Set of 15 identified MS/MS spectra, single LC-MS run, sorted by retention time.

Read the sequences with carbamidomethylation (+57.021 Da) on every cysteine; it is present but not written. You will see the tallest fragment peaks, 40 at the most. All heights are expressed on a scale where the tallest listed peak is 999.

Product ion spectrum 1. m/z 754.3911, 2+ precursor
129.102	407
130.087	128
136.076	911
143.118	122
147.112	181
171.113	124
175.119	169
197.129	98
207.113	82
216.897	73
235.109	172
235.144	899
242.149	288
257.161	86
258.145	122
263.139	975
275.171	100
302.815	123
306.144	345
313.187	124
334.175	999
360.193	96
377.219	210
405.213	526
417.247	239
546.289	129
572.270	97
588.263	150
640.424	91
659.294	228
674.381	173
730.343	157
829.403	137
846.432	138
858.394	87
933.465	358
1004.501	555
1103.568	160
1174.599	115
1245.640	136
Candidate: VYAAVASGDKEAAQK
Confidence: firm, 99%
Modifications: none; Protein's organism: Proteus mirabilis; Precursor neutral mass: 1506.768 Da
Marked peaks:
147.112 → y1 +K
275.171 → y2 +Q
417.247 → y4 +AA
546.289 → y5 +E
674.381 → y6 +K
846.432 → y8 +GD
933.465 → y9 +S
1004.501 → y10 +A
1103.568 → y11 +V
1174.599 → y12 +A
1245.640 → y13 +A
263.139 → b2 +VY
334.175 → b3 +A
405.213 → b4 +A
129.102 → y1-18
130.087 → y1-17
257.161 → y2-18
258.145 → y2-17
829.403 → y8-17
235.144 → a2
377.219 → a4
143.118 → AV-28 internal
171.113 → AV internal
207.113 → YA-28 internal
235.109 → YA internal
242.149 → AAV internal
306.144 → YAA internal
313.187 → AAVA internal
136.076 → imm Y

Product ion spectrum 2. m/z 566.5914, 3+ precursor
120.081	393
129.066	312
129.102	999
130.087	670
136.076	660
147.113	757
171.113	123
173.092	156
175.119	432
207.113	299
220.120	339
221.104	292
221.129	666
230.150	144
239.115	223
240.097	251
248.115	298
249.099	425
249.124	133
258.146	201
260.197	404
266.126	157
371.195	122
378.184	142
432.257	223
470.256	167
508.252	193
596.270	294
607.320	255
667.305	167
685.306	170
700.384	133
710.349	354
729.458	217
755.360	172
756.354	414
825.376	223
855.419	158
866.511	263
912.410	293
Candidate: QQIEDATSDYDREK
Confidence: good, 90%
Modifications: none; Protein's organism: Proteus mirabilis; Precursor neutral mass: 1696.752 Da
Marked peaks:
147.113 → y1 +K
432.257 → y3 +RE
710.349 → y5 +YD
825.376 → y6 +D
912.410 → y7 +S
129.102 → y1-18
130.087 → y1-17
258.146 → y2-18
239.115 → b2-18
240.097 → b2-17
596.270 → b5-18
667.305 → b6-18
371.195 → QIE internal
136.076 → imm Y

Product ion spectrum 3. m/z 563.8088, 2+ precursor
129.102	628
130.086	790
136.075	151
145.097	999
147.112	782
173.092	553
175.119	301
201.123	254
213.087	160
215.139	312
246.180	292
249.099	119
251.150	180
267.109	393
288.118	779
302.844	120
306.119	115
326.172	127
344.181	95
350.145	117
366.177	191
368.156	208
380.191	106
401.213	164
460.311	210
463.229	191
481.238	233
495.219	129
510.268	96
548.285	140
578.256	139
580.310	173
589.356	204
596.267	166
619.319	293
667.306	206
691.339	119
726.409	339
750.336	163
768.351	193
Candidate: TADIHETLVK
Confidence: firm, 99%
Modifications: none; Protein's organism: Proteus mirabilis; Precursor neutral mass: 1125.603 Da
Marked peaks:
147.112 → y1 +K
246.180 → y2 +V
460.311 → y4 +TL
589.356 → y5 +E
726.409 → y6 +H
173.092 → b2 +TA
288.118 → b3 +D
667.306 → b6 +IHE
768.351 → b7 +T
129.102 → y1-18
130.086 → y1-17
750.336 → b7-18
145.097 → a2
215.139 → TL internal
249.099 → HE-18 internal
251.150 → IH internal
267.109 → HE internal
326.172 → ETL-18 internal
344.181 → ETL internal
350.145 → HET-18 internal
366.177 → DIH internal
368.156 → HET internal
380.191 → IHE internal
481.238 → IHET internal
495.219 → DIHE internal

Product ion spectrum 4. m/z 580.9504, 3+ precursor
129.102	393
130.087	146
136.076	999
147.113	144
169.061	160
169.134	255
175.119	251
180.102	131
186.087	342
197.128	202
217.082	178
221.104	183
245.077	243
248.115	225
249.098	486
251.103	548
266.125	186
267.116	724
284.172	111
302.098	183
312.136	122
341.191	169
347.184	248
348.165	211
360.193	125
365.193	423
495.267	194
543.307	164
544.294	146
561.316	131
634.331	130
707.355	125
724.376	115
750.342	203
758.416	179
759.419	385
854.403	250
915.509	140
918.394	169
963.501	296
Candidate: QHVPVYVSDEM[Oxidation]VGHK
Confidence: firm, 99%
Modifications: oxidation on M11; Protein's organism: Proteus mirabilis; Precursor neutral mass: 1739.829 Da
Marked peaks:
147.113 → y1 +K
284.172 → y2 +H
341.191 → y3 +G
918.394 → y8
266.125 → b2 +QH
365.193 → b3 +V
561.316 → b5 +PV
724.376 → b6 +Y
129.102 → y1-18
130.087 → y1-17
854.403 → y8-64
248.115 → b2-18
249.098 → b2-17
347.184 → b3-18
348.165 → b3-17
543.307 → b5-18
544.294 → b5-17
707.355 → b6-17
169.134 → VP-28 internal
197.128 → VP internal
217.082 → DE-28 internal
245.077 → DE internal
360.193 → PVY internal
136.076 → imm Y

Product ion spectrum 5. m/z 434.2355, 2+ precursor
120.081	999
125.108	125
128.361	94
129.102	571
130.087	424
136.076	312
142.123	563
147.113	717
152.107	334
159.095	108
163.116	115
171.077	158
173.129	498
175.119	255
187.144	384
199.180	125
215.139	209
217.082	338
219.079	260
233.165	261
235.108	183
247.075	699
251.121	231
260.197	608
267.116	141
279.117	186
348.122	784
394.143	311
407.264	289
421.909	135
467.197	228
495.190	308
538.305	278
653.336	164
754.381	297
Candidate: LTDMFIK
Confidence: firm, 99%
Modifications: none; Protein's organism: Proteus mirabilis; Precursor neutral mass: 866.456 Da
Marked peaks:
147.113 → y1 +K
260.197 → y2 +I
407.264 → y3 +F
538.305 → y4 +M
653.336 → y5 +D
754.381 → y6 +T
215.139 → b2 +LT
129.102 → y1-18
130.087 → y1-17
187.144 → a2
348.122 → TDM internal
394.143 → DMF internal
495.190 → TDMF internal
120.081 → imm F

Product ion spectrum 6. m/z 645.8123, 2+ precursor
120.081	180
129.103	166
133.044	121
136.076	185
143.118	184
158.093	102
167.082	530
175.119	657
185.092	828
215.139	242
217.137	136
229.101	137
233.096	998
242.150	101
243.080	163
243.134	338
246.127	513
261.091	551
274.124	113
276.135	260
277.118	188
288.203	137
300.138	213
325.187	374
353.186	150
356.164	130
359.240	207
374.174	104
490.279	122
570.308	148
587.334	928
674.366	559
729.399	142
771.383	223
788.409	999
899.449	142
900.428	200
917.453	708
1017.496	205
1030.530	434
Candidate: EMLENSPMALR
Confidence: firm, 99%
Modifications: none; Protein's organism: Proteus mirabilis; Precursor neutral mass: 1289.610 Da
Marked peaks:
175.119 → y1 +R
288.203 → y2 +L
359.240 → y3 +A
490.279 → y4 +M
587.334 → y5 +P
674.366 → y6 +S
788.409 → y7 +N
917.453 → y8 +E
1030.530 → y9 +L
261.091 → b2 +EM
374.174 → b3 +L
158.093 → y1-17
570.308 → y5-17
771.383 → y7-17
899.449 → y8-18
900.428 → y8-17
243.080 → b2-18
356.164 → b3-18
233.096 → a2
167.082 → SP-18 internal
185.092 → SP internal
215.139 → LE-28 internal
229.101 → PM internal
243.134 → LE internal
300.138 → PMA internal

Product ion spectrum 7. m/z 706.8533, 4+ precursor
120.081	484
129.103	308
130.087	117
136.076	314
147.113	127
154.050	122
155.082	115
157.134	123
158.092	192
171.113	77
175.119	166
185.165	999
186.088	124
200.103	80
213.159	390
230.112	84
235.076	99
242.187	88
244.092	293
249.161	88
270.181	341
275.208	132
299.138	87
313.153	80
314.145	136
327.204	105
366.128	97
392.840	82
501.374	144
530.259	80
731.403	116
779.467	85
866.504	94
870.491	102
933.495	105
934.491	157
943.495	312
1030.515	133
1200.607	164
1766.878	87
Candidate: LVNAQFSQHQETQADNFSYDLLKK
Confidence: good, 90%
Modifications: none; Protein's organism: Proteus mirabilis; Precursor neutral mass: 2823.384 Da
Marked peaks:
147.113 → y1 +K
275.208 → y2 +K
501.374 → y4 +LL
779.467 → y6 +YD
866.504 → y7 +S
213.159 → b2 +LV
327.204 → b3 +N
129.103 → y1-18
130.087 → y1-17
185.165 → a2
158.092 → NA-28 internal
186.088 → NA internal
200.103 → AQ internal
230.112 → TQ internal
242.187 → LK internal
314.145 → NAQ internal
366.128 → SYD internal
120.081 → imm F
136.076 → imm Y

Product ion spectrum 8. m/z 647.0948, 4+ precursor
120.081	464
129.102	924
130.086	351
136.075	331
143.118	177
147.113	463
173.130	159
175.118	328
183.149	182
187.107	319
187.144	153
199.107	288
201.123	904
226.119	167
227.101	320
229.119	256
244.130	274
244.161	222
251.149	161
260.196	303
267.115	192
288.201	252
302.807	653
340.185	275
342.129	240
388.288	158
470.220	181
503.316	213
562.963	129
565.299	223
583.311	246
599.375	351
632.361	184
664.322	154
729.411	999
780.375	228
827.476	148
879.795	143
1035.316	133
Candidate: DILSHTIGINHNDELALPEDKLK
Confidence: good, 90%
Modifications: none; Protein's organism: Proteus mirabilis; Precursor neutral mass: 2584.350 Da
Marked peaks:
147.113 → y1 +K
260.196 → y2 +L
388.288 → y3 +K
503.316 → y4 +D
632.361 → y5 +E
729.411 → y6 +P
229.119 → b2 +DI
780.375 → b14^2
129.102 → y1-18
130.086 → y1-17
201.123 → a2
340.185 → LPE internal
342.129 → PED internal
583.311 → PEDKL internal

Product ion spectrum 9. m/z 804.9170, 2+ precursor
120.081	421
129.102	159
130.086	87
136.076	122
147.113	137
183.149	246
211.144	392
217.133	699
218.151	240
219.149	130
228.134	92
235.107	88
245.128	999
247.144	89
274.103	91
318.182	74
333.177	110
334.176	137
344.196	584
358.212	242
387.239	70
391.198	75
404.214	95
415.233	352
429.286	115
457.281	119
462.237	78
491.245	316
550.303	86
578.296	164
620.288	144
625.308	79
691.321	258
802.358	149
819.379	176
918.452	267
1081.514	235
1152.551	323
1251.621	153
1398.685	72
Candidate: IPFVAYVQAESADAK
Confidence: firm, 99%
Modifications: none; Protein's organism: Proteus mirabilis; Precursor neutral mass: 1607.819 Da
Marked peaks:
147.113 → y1 +K
218.151 → y2 +A
333.177 → y3 +D
404.214 → y4 +A
491.245 → y5 +S
620.288 → y6 +E
691.321 → y7 +A
819.379 → y8 +Q
918.452 → y9 +V
1081.514 → y10 +Y
1152.551 → y11 +A
1251.621 → y12 +V
1398.685 → y13 +F
211.144 → b2 +IP
358.212 → b3 +F
457.281 → b4 +V
129.102 → y1-18
130.086 → y1-17
802.358 → y8-17
183.149 → a2
429.286 → a4
217.133 → PF-28 internal
219.149 → FV-28 internal
228.134 → VQ internal
235.107 → AY internal
245.128 → PF internal
247.144 → FV internal
274.103 → SAD internal
318.182 → FVA internal
334.176 → VAY internal
344.196 → PFV internal
391.198 → YVQ internal
415.233 → PFVA internal
462.237 → AYVQ internal
578.296 → PFVAY internal
120.081 → imm F
136.076 → imm Y

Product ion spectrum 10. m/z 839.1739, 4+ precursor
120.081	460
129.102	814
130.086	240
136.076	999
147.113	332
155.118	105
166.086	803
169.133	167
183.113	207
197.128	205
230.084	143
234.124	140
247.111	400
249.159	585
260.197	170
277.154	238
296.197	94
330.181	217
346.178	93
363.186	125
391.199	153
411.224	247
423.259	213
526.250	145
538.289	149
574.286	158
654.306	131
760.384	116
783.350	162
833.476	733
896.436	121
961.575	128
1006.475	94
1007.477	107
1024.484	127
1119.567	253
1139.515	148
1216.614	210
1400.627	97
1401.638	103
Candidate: VM[Oxidation]VTSHLGRPTEGEYNEEFSLKPVVDYLK
Confidence: good, 90%
Modifications: oxidation on M2; Protein's organism: Proteus mirabilis; Precursor neutral mass: 3352.666 Da
Marked peaks:
147.113 → y1 +K
260.197 → y2 +L
423.259 → y3 +Y
538.289 → y4 +D
833.476 → y7 +PVV
961.575 → y8 +K
247.111 → b2 +VM[Oxidation]
346.178 → b3 +V
129.102 → y1-18
130.086 → y1-17
183.113 → b2-64
296.197 → PVV internal
411.224 → PVVD internal
574.286 → PVVDY internal
120.081 → imm F
136.076 → imm Y

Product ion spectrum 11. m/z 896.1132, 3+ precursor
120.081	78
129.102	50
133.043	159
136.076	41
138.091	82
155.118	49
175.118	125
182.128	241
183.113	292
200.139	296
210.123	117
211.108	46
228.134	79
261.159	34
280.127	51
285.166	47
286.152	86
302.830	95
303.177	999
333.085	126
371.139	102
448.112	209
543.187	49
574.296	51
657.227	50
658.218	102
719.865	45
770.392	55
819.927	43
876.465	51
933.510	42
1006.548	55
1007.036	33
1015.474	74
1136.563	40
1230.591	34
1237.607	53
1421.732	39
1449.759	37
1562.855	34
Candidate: QVCGDDFLLVTPGIRPAGSEVGDQR
Confidence: good, 90%
Modifications: only the fixed ones; Protein's organism: Proteus mirabilis; Precursor neutral mass: 2685.318 Da
Marked peaks:
175.118 → y1 +R
303.177 → y2 +Q
574.296 → y5 +VGD
1015.474 → y10
719.865 → y14^2
770.392 → y15^2 +T
819.927 → y16^2 +V
876.465 → y17^2 +L
1006.548 → y19^2 +FL
228.134 → b2 +QV
285.166 → y2-18
286.152 → y2-17
1421.732 → y14-17
210.123 → b2-18
211.108 → b2-17
371.139 → b3-17
543.187 → b5-17
657.227 → b6-18
658.218 → b6-17
1230.591 → b11-18
200.139 → a2
261.159 → FL internal
333.085 → CGD internal
448.112 → CGDD internal
120.081 → imm F
133.043 → imm C(cam)

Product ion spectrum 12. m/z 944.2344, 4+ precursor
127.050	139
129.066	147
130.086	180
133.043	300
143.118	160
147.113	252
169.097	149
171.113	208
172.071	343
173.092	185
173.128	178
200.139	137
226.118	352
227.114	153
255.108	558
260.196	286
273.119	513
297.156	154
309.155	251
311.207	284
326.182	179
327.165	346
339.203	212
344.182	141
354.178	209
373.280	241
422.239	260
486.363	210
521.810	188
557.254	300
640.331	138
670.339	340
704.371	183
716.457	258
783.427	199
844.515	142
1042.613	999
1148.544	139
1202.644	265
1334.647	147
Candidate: GNTVNLSVGYSHPVEHQLPAGITAECPTQTEILLK
Confidence: good, 90%
Modifications: only the fixed ones; Protein's organism: Proteus mirabilis; Precursor neutral mass: 3772.908 Da
Marked peaks:
147.113 → y1 +K
260.196 → y2 +L
373.280 → y3 +L
486.363 → y4 +I
716.457 → y6 +TE
844.515 → y7 +Q
1042.613 → y9 +PT
521.810 → y9^2
1202.644 → y10 +C
172.071 → b2 +GN
273.119 → b3 +T
130.086 → y1-17
255.108 → b3-18
354.178 → b4-18
129.066 → AG internal
143.118 → GI-28 internal
169.097 → PA internal
171.113 → GI internal
173.092 → TA internal
226.118 → PAG internal
309.155 → PTQ-18 internal
327.165 → PTQ internal
339.203 → QLP internal
344.182 → TEI internal
557.254 → PTQTE internal
670.339 → PTQTEI internal
704.371 → PVEHQL internal
133.043 → imm C(cam)

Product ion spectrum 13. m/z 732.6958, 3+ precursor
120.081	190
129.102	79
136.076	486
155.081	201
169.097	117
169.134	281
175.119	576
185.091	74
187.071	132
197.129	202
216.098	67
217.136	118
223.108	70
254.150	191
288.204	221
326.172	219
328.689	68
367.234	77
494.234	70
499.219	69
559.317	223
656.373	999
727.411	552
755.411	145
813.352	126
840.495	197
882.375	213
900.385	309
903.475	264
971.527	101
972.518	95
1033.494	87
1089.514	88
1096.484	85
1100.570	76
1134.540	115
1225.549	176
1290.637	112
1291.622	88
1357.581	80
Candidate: GAVEHDGFSPVEMIAPGVIDR
Confidence: firm, 99%
Modifications: none; Protein's organism: Proteus mirabilis; Precursor neutral mass: 2195.066 Da
Marked peaks:
175.119 → y1 +R
559.317 → y5
656.373 → y6 +P
328.689 → y6^2
727.411 → y7 +A
840.495 → y8 +I
971.527 → y9 +M
1100.570 → y10 +E
494.234 → b5
813.352 → b8 +DGF
900.385 → b9 +S
499.219 → b10^2 +P
1225.549 → b12 +VE
882.375 → b9-18
155.081 → PG internal
169.097 → AP internal
169.134 → PV-28 internal
185.091 → SP internal
197.129 → PV internal
254.150 → PGV internal
326.172 → PVE internal
367.234 → PGVI internal
120.081 → imm F

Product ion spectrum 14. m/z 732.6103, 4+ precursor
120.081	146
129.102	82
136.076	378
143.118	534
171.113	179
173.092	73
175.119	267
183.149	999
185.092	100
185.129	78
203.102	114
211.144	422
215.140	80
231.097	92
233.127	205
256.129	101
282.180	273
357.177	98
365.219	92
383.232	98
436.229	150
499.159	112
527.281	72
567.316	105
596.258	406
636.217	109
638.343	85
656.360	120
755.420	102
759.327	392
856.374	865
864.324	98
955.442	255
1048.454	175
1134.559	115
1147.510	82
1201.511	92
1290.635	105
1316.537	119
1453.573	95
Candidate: GIPIATTTAVALVEHHDMDVPYCFNR
Confidence: good, 90%
Modifications: only the fixed ones; Protein's organism: Proteus mirabilis; Precursor neutral mass: 2926.412 Da
Marked peaks:
175.119 → y1 +R
436.229 → y3 +FN
596.258 → y4 +C
759.327 → y5 +Y
856.374 → y6 +P
955.442 → y7 +V
1201.511 → y9 +MD
1316.537 → y10 +D
171.113 → b2 +GI
755.420 → b8
143.118 → a2
173.092 → AT internal
183.149 → IP-28 internal
185.092 → TT-18 internal
185.129 → IA internal
203.102 → TT internal
211.144 → IP internal
282.180 → PIA internal
499.159 → HDMD internal
120.081 → imm F
136.076 → imm Y

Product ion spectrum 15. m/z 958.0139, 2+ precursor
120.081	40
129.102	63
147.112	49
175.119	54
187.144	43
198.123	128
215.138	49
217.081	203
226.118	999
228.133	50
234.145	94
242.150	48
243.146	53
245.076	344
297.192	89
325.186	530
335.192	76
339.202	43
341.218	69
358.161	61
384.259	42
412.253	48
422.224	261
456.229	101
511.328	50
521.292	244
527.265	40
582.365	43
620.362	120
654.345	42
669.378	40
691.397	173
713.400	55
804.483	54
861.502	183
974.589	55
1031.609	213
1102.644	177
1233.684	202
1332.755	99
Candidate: DELPQVMAGLGIAVVSTSK
Confidence: firm, 99%
Modifications: none; Protein's organism: Proteus mirabilis; Precursor neutral mass: 1914.013 Da
Marked peaks:
147.112 → y1 +K
234.145 → y2 +S
335.192 → y3 +T
422.224 → y4 +S
521.292 → y5 +V
620.362 → y6 +V
691.397 → y7 +A
804.483 → y8 +I
861.502 → y9 +G
974.589 → y10 +L
1031.609 → y11 +G
1102.644 → y12 +A
1233.684 → y13 +M
1332.755 → y14 +V
245.076 → b2 +DE
358.161 → b3 +L
129.102 → y1-18
217.081 → a2
198.123 → PQ-28 internal
226.118 → PQ internal
228.133 → QV internal
242.150 → AGL internal
325.186 → PQV internal
339.202 → LPQ internal
341.218 → GLGI internal
456.229 → PQVM internal
527.265 → PQVMA internal

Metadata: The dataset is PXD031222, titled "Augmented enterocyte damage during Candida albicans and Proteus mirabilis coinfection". The study covers Candida albicans and Proteus mirabilis HI4320. Experimental condition: strain: HI4320; medium: KBM cell culture medium; treatment: none (unconditioned medium); time: 5 h. The protein sample was treated with trypsin for digestion. Mass spectrometer: Q Exactive HF.